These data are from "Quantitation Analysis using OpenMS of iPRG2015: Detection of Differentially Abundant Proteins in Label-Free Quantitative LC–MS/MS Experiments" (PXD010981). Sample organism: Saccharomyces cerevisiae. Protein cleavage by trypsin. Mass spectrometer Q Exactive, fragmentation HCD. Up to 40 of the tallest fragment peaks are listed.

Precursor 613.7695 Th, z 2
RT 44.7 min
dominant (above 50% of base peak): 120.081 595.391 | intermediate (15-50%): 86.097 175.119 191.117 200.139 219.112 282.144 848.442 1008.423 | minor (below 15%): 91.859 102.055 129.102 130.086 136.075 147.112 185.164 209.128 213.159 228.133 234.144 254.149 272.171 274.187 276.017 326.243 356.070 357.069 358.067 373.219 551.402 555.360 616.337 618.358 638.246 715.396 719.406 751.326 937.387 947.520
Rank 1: FAAGELC[Carbamidomethyl]EDSK
ID confidence: very strong
Alternative assignments: none close
PTMs: carbamidomethylation on C7
Elemental formula: C51H79N13O20S
Precursor mass error: -3.3 ppm
Bonds covered: 6 of 10
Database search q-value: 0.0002
Protein match: NAD(+) kinase (UTR1, P21373)
Location: 173-183
Measured neutral mass: 1225.524 Da
Order not fixed by the main ion series: F1-A2, G4-E5, C7-D9
Peak labels: 86.10 imm(L/I) | 102.06 imm(E) | 120.08 imm(F) | 129.10 y1-H2O+ | 130.09 y1-NH3+ | 147.11 y1+ | 191.12 a2+ | 219.11 b2+ | 234.14 y2+ | 638.25 y5+ | 751.33 y6+ | 937.39 y8+ | 1008.42 y9+